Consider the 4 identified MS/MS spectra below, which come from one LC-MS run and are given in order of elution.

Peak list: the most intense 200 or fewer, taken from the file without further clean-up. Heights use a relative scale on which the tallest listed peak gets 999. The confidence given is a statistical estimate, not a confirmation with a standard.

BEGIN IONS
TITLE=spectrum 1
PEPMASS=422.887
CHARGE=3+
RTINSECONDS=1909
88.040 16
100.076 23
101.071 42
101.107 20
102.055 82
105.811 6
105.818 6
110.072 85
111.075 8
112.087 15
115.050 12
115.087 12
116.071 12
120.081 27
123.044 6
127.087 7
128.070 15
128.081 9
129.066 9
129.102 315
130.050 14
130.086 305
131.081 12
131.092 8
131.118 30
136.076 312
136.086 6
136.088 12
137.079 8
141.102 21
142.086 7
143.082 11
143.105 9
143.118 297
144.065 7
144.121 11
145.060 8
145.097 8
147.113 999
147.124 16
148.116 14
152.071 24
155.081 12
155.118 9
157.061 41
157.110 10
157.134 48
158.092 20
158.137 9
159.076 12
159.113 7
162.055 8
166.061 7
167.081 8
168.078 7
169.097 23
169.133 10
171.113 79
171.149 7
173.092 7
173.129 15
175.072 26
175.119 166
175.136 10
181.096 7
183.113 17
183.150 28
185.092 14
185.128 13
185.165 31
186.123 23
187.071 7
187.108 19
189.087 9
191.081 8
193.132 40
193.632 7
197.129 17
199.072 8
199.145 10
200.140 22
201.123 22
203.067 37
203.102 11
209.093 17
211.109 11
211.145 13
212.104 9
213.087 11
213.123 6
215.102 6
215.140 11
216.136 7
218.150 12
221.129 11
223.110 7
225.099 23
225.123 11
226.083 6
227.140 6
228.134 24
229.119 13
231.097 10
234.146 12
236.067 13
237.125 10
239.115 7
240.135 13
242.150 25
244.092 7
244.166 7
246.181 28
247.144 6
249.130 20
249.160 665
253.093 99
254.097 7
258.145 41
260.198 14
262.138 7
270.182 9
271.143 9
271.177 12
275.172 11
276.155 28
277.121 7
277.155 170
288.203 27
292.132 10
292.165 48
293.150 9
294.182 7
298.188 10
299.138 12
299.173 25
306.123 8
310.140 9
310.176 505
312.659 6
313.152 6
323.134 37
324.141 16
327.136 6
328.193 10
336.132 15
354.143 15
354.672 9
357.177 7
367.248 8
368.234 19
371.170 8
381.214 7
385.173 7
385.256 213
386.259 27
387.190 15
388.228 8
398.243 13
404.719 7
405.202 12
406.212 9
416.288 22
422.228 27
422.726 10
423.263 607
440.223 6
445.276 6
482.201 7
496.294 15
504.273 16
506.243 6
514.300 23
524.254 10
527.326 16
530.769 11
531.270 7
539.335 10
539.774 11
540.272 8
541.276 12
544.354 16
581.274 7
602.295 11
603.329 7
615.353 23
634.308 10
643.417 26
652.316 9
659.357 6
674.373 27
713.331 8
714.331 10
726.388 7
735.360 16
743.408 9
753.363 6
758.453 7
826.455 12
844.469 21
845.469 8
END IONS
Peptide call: GIDHTQTEPIR 0.99
Annotated peaks:
88.04 → imm(D)
101.07 → imm(Q)
102.06 → imm(E)
110.07 → imm(H)
111.08 → imm(H)+i
112.09 → imm(R-NH3)
143.12 → a2
144.12 → a2+i
157.11 → y1-H2O
158.09 → y1-NH3
171.11 → b2
175.12 → y1
193.13 → y3²⁺
193.63 → y3²⁺+i
212.10 → b4²⁺
258.15 → a3
271.18 → y2-NH3
288.20 → y2
299.17 → y5-H2O²⁺
367.25 → y3-H2O
368.23 → y3-NH3
385.26 → y3
386.26 → y3+i
496.29 → y4-H2O
514.30 → y4
615.35 → y5
743.41 → y6

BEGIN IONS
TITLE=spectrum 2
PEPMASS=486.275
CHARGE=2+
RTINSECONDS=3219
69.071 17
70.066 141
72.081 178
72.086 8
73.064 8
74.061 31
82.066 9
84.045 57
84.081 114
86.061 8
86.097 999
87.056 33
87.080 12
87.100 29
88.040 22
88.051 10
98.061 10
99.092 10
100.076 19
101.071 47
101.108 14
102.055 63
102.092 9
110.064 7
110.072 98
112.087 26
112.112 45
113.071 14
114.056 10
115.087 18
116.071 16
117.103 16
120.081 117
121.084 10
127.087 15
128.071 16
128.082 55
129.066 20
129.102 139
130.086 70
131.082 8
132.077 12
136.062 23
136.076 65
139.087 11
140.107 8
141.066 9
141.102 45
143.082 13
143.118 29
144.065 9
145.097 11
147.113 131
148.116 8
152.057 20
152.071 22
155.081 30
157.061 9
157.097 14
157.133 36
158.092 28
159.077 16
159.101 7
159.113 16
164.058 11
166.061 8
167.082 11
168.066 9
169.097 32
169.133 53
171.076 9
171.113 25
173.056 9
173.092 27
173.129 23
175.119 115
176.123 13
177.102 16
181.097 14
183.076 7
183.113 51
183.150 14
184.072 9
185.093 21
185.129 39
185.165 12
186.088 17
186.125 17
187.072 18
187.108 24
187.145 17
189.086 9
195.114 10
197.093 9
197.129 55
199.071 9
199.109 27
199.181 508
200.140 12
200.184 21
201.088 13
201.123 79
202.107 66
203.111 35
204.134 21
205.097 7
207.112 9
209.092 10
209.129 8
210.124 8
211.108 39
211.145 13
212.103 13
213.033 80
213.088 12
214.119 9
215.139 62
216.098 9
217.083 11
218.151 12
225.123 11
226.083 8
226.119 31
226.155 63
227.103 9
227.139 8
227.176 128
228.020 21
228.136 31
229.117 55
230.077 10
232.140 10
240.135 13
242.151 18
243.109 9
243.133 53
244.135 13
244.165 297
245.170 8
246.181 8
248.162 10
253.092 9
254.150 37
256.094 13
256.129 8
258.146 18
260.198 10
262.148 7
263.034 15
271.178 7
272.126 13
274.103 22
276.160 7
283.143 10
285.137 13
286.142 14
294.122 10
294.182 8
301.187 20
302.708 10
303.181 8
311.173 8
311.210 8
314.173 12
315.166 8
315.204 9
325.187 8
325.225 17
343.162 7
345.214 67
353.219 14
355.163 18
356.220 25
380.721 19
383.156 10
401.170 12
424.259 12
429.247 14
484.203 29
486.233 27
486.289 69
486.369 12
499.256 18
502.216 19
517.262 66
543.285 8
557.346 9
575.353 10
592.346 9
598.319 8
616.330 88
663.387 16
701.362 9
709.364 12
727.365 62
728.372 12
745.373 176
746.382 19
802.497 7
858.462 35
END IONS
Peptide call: IIEVGDTPK 0.99
Annotated peaks:
70.07 → imm(P)
72.08 → imm(V)
74.06 → imm(T)
84.05 → imm(E-H2O)
84.08 → imm(K-NH3)
86.10 → imm(L/I)
87.10 → imm(L/I)+i
88.04 → imm(D)
101.11 → imm(K)
102.06 → imm(E)
129.10 → y1-H2O
130.09 → y1-NH3
147.11 → y1
148.12 → y1+i
157.10 → internal VG
171.11 → internal TP-CO
173.06 → internal GD
181.10 → internal TP-H2O
189.09 → internal DT-CO
199.07 → internal DT-H2O
199.11 → internal TP
199.18 → a2
200.18 → a2+i
201.12 → internal EV-CO
211.11 → internal EV-H2O
215.14 → internal IE-CO
217.08 → internal DT
225.12 → internal IE-H2O
226.16 → y2-H2O
227.14 → y2-NH3
227.18 → b2
229.12 → internal EV
243.13 → internal IE
244.14 → internal IE+i
244.17 → y2
245.17 → y2+i
256.09 → internal GDT-H2O
272.13 → internal VGD
274.10 → internal GDT
286.14 → internal EVG
345.21 → y3
356.22 → b3
401.17 → internal EVGD
499.26 → y5-H2O
517.26 → y5
598.32 → y6-H2O
616.33 → y6
727.37 → y7-H2O
728.37 → y7-H2O+i
745.37 → y7
746.38 → y7+i
858.46 → y8

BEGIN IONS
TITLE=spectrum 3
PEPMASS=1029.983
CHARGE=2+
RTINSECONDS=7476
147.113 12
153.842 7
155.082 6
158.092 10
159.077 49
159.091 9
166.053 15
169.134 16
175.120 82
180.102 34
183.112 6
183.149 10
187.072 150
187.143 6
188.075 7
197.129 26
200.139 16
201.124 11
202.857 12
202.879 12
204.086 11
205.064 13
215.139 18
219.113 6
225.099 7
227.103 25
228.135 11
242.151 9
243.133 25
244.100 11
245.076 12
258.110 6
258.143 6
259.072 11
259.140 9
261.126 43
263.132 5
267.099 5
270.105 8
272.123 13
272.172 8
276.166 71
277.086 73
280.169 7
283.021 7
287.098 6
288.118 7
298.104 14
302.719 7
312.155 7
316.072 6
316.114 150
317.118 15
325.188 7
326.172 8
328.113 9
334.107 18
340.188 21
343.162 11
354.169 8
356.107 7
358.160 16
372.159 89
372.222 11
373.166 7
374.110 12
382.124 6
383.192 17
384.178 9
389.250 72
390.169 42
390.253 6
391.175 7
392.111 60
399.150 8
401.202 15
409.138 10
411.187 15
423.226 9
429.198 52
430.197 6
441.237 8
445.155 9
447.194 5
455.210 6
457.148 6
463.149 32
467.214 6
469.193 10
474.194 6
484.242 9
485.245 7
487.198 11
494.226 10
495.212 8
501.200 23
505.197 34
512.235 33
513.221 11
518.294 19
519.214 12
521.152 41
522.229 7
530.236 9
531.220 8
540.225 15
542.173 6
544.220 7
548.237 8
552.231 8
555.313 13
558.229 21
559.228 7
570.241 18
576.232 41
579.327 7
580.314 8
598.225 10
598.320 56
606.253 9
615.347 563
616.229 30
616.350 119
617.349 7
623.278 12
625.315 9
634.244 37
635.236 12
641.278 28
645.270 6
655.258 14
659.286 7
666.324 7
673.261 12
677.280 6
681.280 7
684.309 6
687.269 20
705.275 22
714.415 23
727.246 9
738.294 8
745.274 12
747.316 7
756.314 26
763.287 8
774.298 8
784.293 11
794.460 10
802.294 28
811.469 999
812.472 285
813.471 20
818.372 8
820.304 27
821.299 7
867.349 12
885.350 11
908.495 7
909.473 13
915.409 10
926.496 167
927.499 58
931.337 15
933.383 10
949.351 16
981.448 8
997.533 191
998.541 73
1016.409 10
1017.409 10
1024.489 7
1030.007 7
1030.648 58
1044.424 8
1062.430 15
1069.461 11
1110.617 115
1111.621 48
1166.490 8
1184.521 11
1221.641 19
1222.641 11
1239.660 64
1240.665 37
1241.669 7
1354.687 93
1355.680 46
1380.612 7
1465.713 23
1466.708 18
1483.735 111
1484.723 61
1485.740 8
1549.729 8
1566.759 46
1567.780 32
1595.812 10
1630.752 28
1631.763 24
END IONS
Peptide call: GEELM[Oxidation]EDELADPVPEITR 0.99
Annotated peaks:
158.09 → y1-NH3
159.08 → a2
169.13 → internal PV-CO
175.12 → y1
187.07 → b2
187.14 → internal IT-CO
188.08 → b2+i
197.13 → internal PV
215.14 → internal IT
227.10 → internal PE
243.13 → internal EL
245.08 → internal ED
259.14 → y2-NH3
261.13 → internal LM[Oxidation]
276.17 → y2
277.09 → internal M[Oxidation]E
288.12 → a3
298.10 → b3-H2O
312.16 → internal DPV
316.11 → b3
317.12 → b3+i
326.17 → internal VPE
340.19 → internal PEI
358.16 → internal DEL
372.16 → internal ELM[Oxidation]-H2O
372.22 → y3-NH3
373.17 → internal ELM[Oxidation]-H2O+i
383.19 → internal ADPV
389.25 → y3
390.17 → internal ELM[Oxidation]
390.25 → y3+i
391.18 → internal ELM[Oxidation]+i
392.11 → internal M[Oxidation]ED
401.20 → a4
411.19 → b4-H2O
423.23 → internal PVPE
429.20 → b4
430.20 → b4+i
441.24 → internal PEIT
505.20 → internal LM[Oxidation]ED
512.24 → b5-CH4SO
518.29 → y4
519.21 → internal EELM[Oxidation]
521.15 → internal M[Oxidation]EDE
548.24 → a5
558.23 → b5-H2O
559.23 → b5-H2O+i
576.23 → b5
598.32 → y5-NH3
615.35 → y5
616.35 → y5+i
617.35 → y5+2i
641.28 → b6-CH4SO
677.28 → a6
687.27 → b6-H2O
705.28 → b6
714.42 → y6
802.29 → b7-H2O
811.47 → y7
812.47 → y7+i
813.47 → y7+2i
820.30 → b7
885.35 → b8-CH4SO
909.47 → y8-NH3
926.50 → y8
927.50 → y8+i
931.34 → b8-H2O
949.35 → b8
997.53 → y9
998.54 → y9+i
1044.42 → b9-H2O
1062.43 → b9
1110.62 → y10
1111.62 → y10+i
1221.64 → y11-H2O
1222.64 → y11-H2O+i
1239.66 → y11
1240.67 → y11+i
1241.67 → y11+2i
1354.69 → y12
1355.68 → y12+i
1380.61 → b13-CH4SO
1465.71 → y13-H2O
1466.71 → y13-H2O+i
1483.74 → y13
1566.76 → y14-CH4SO
1630.75 → y14
1631.76 → y14+i

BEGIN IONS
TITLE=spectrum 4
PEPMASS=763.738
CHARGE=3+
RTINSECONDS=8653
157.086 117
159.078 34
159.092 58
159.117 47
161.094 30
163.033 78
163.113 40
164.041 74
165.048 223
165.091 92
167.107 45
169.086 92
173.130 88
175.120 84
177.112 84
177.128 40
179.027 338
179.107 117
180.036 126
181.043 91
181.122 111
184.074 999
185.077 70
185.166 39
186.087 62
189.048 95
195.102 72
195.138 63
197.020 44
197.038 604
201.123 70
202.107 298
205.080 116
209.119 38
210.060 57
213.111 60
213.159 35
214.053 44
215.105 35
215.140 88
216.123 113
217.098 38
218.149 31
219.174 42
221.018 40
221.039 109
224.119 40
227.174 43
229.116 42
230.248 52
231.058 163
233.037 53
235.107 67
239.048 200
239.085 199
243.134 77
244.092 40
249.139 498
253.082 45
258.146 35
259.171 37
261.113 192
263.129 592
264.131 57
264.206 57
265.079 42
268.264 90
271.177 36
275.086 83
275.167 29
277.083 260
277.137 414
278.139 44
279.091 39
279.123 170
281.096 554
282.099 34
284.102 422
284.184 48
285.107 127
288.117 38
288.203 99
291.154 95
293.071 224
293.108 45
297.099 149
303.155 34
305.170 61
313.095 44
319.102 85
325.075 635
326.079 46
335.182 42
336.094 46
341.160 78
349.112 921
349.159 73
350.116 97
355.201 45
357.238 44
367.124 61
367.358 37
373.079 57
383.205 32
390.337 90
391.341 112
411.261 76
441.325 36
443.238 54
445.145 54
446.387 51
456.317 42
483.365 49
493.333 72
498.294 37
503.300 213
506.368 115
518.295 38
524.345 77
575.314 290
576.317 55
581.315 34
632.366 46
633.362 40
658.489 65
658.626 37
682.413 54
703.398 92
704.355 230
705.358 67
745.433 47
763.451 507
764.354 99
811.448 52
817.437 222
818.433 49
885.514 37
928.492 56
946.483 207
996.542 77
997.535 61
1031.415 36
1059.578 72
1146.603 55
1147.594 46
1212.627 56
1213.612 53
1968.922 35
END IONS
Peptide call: IPTVISAEGQFSLELEGTELR 0.90
Annotated peaks:
175.12 → y1
271.18 → y2-NH3
288.20 → y2
411.26 → b4
518.30 → y4
524.35 → b5
575.31 → y5
576.32 → y5+i
682.41 → b7
704.36 → y6
705.36 → y6+i
811.45 → b8
817.44 → y7
818.43 → y7+i
946.48 → y8
996.54 → b10
1059.58 → y9
1146.60 → y10
1212.63 → b12-H2O
1213.61 → b12-NH3

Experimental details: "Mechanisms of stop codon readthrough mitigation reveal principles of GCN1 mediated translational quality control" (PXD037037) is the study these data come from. Organisms in this study: Caenorhabditis elegans and Homo sapiens. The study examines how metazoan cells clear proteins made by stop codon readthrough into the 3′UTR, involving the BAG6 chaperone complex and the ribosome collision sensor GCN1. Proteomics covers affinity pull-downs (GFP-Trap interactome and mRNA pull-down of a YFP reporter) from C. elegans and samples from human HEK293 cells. The enzyme used for digestion was trypsin. Instrument: Q Exactive HF, HCD.